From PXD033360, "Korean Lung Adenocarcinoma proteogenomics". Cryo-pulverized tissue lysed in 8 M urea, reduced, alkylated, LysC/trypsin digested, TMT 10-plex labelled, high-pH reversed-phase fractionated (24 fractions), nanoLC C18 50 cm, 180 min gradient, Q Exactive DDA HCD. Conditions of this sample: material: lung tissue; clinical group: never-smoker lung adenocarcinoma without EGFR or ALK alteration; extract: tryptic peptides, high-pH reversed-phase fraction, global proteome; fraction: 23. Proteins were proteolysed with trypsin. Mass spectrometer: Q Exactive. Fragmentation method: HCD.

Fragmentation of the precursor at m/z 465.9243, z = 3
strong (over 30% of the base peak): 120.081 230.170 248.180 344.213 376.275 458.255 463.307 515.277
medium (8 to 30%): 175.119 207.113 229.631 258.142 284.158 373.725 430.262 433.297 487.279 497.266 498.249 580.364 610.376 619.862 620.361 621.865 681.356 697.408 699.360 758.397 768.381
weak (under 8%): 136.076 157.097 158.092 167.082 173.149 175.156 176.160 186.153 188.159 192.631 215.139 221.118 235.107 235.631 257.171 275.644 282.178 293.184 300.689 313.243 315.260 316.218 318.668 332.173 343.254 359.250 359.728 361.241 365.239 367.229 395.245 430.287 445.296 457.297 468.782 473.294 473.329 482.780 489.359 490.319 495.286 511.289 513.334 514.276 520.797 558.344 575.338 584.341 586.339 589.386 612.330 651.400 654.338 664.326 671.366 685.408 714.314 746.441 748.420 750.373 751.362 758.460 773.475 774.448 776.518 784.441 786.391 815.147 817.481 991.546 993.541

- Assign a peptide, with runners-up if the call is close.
  1. [+229.1629]-NNGPSSFSK[+229.1629] 99%

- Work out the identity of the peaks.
  y2 463.307
cleaved tag 230.170
b3 515.277
y1 376.275
imm F 120.081
b1 344.213
b2 458.255
y3 610.376
b6-18 768.381
int SF-28 207.113
b3-17 498.249
y4 697.408
b5-18 681.356
a3 487.279
a2 430.262
a6 758.397
b5 699.360
b3-18 497.266
a5 671.366
b6 786.391
y5 784.441
b4 612.330
a1 316.218
y2-18 445.296
y1-17 359.250
int SF 235.107

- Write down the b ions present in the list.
  b1, b2, b3, b4, b5 and b6.

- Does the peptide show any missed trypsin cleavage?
  Missed cleavages: none.

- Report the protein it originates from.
  Integrin alpha-V (ITGAV, P06756), residues 814 to 822.